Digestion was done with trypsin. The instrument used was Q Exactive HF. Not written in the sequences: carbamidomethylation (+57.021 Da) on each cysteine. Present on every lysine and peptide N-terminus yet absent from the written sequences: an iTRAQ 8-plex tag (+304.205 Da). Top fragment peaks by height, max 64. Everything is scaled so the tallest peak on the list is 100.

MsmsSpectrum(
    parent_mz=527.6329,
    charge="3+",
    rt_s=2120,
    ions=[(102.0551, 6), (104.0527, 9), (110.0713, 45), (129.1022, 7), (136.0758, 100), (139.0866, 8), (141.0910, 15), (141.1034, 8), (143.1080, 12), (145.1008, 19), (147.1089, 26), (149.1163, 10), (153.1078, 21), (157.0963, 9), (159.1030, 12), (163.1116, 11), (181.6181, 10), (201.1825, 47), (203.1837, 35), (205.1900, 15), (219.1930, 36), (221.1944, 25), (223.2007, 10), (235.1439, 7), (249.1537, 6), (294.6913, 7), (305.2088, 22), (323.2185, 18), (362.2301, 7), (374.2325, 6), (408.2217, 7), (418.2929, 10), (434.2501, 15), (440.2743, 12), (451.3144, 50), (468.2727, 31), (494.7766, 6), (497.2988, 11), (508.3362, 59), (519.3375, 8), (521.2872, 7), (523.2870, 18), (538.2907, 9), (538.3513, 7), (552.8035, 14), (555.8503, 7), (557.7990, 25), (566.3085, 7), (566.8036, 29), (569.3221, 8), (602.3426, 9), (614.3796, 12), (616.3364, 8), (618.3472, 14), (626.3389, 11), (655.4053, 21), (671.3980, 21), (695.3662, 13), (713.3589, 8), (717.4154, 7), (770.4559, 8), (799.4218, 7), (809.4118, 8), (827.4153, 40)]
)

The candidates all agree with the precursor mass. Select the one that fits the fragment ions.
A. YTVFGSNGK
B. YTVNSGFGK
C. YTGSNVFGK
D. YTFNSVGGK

(C)

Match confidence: very high, 99%
Peak assignments:
136.0758 → imm(Y)
305.2088 → cleaved tag
440.2743 → a1
451.3144 → y1
468.2727 → b1
508.3362 → y2
569.3221 → b2
626.3389 → b3
655.4053 → y3
695.3662 → b4-H2O
799.4218 → a5
809.4118 → b5-H2O
827.4153 → b5